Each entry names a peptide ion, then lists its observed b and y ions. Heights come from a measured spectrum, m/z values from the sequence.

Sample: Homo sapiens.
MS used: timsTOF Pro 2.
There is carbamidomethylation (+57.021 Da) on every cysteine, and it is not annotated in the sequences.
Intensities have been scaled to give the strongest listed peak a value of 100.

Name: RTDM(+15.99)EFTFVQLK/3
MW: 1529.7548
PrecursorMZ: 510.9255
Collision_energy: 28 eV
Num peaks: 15
325.134 50 b5^2
373.183 100 b3
388.255 35 y3
449.192 30 b7^2
487.324 44 y4
520.218 75 b4
634.392 57 y5
637.310 28 y10^2
649.261 55 b5
735.440 53 y6
796.329 35 b6
882.508 15 y7
897.377 34 b7
1011.551 40 y8
1271.573 38 b10

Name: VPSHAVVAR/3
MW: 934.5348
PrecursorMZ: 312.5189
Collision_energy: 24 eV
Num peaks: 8
326.698 38 y6^2
345.224 31 y3
370.214 52 y7^2
444.293 34 y4
492.257 16 b5
515.330 100 y5
652.389 42 y6
739.421 61 y7

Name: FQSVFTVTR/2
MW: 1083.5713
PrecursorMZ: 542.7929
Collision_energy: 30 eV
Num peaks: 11
276.134 14 b2
276.167 7 y2
363.166 7 b3
375.235 19 y3
476.283 22 y4
623.351 44 y5
710.351 10 b6
722.420 32 y6
809.419 12 b7
809.452 100 y7
937.510 11 y8

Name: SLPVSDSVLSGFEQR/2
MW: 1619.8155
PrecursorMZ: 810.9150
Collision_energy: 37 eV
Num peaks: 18
303.178 50 y2
397.245 56 b4
432.220 9 y3
484.277 60 b5
579.289 21 y4
599.304 49 b6
636.310 67 y5
686.336 49 b7
723.342 100 y6
785.404 10 b8
836.426 27 y7
935.495 47 y8
985.520 10 b10
1022.527 48 y9
1137.553 28 y10
1224.585 40 y11
1318.652 9 b13
1420.707 39 y13

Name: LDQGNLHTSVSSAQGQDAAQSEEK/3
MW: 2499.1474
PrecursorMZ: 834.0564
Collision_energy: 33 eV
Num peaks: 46
357.177 31 b3
405.198 35 y3
483.736 69 b9^2
492.230 84 y4
503.228 30 y9^2
528.241 20 b5
531.739 62 y10^2
533.270 51 b10^2
576.786 50 b11^2
595.768 47 y11^2
620.289 47 y5
620.302 56 b12^2
631.286 7 y12^2
641.325 20 b6
655.820 65 b13^2
674.802 61 y13^2
691.326 71 y6
718.318 45 y14^2
719.850 65 b14^2
748.360 69 b15^2
762.363 54 y7
767.853 37 y15^2
778.384 65 b7
811.369 36 y16^2
812.390 44 b16^2
861.892 22 y17^2
869.903 51 b17^2
877.390 35 y8
879.432 41 b8
905.422 46 b18^2
940.940 41 b19^2
966.464 21 b9
1004.970 37 b20^2
1005.448 70 y9
1062.470 100 y10
1065.532 33 b10
1072.496 21 y21^2
1136.525 39 y22^2
1152.564 7 b11
1177.528 39 b23^2
1190.528 37 y11
1239.596 22 b12
1310.634 31 b13
1348.598 20 y13
1435.630 21 y14
1438.692 15 b14

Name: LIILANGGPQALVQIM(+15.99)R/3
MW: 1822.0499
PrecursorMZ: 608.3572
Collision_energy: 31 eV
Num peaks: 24
227.175 76 b2
340.259 16 b3
423.747 97 y7^2
435.238 78 y3
524.381 43 b5
536.303 49 y9^2
563.297 100 y4
593.324 51 y11^2
638.424 47 b6
662.365 93 y5
695.445 52 b7
742.406 40 y14^2
752.466 22 b8
775.449 57 y6
798.948 56 y15^2
846.487 70 y7
849.519 34 b9
974.545 36 y8
1048.615 51 b11
1071.598 8 y9
1128.619 24 y10
1161.699 20 b12
1185.641 68 y11
1483.805 26 y14

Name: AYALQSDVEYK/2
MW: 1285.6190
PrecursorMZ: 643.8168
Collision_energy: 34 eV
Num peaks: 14
306.145 68 b3
310.176 55 y2
419.229 14 b4
439.219 28 y3
538.287 33 y4
547.287 25 b5
634.320 32 b6
653.314 30 y5
740.346 100 y6
749.346 24 b7
868.405 84 y7
981.489 31 y8
1052.526 28 y9
1215.589 34 y10

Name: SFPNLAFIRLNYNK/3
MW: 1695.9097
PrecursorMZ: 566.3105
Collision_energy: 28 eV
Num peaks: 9
261.156 41 y2
404.227 85 y6^2
534.303 43 y8^2
626.364 56 y10^2
683.385 44 y11^2
731.912 100 y12^2
1067.600 49 y8
1138.637 19 y9
1251.721 37 y10